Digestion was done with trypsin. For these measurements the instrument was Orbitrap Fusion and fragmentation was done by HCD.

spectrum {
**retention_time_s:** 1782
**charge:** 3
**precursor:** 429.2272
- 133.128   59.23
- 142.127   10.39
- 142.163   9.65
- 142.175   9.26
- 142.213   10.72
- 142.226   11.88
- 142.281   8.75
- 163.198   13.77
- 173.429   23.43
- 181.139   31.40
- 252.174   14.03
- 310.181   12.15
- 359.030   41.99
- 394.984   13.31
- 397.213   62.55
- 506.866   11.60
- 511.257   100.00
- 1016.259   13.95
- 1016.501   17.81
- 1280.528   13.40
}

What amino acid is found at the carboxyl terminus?
R = arginine.

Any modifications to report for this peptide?
Yes, modified as follows: a SILAC label on K2, a SILAC label on K6 and a heavy SILAC label on R10.

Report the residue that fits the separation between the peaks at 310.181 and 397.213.
The gap comes to 87.032. The residue that fits is serine (S), residue mass 87.032.

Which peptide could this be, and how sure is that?
HK(+4.03)EEDK(+4.03)NSER(+6.02) (confidence 98%)

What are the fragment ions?
181.139 (y(1)) | 252.174 (b(2)-H2O) | 310.181 (y(2)) | 397.213 (y(3)) | 511.257 (y(4))

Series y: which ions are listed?
y1, y2, y3 and y4.